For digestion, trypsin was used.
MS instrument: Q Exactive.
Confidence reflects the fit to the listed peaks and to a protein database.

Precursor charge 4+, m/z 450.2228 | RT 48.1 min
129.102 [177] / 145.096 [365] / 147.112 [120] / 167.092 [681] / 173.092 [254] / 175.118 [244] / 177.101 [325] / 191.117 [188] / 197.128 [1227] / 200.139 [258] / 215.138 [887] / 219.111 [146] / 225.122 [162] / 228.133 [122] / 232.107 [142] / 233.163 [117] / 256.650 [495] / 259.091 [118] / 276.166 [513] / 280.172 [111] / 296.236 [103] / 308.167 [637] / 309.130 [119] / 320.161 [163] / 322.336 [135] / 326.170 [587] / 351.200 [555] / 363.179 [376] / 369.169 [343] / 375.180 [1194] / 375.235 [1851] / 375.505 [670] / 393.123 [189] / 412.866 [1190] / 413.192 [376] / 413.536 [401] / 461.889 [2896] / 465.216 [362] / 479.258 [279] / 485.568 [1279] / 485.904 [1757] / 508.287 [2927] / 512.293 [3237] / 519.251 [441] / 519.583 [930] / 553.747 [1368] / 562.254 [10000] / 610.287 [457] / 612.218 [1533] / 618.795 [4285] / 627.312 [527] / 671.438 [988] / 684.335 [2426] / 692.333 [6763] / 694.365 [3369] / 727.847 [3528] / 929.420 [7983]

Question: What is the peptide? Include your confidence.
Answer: ELTAFLH(cam)NMGDHVTR [probable, 90%]

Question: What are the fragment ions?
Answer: y(1) (175.118), y(2) (276.166), y(3) (375.235), y(4) (512.293), y(4)^2+ (256.650), y(5) (627.312), y(6) (684.335), y(8) (929.420), y(8)^2+ (465.216), y(9)^2+ (562.254), y(10)^2+ (618.795), y(10)^3+ (412.866), y(11)^2+ (692.333), y(11)^3+ (461.889), y(12)^2+ (727.847), y(12)^3+ (485.568), y(13)^3+ (519.251), y(5)-NH3 (610.287), y(9)-NH3^2+ (553.747), b(2)-H2O (225.122), b(3)-H2O (326.170), a(2) (215.138), int. TA-CO (145.096), int. TA (173.092), int. AF-CO (191.117), int. AF (219.111), int. H(cam)N (309.130), int. TAF (320.161), y(12)^3+ iso1 (485.904)

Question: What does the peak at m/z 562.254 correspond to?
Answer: For m/z 562.254, the assignment is y(9)^2+: the last 9 residues (HNMGDHVTR), charge 2+.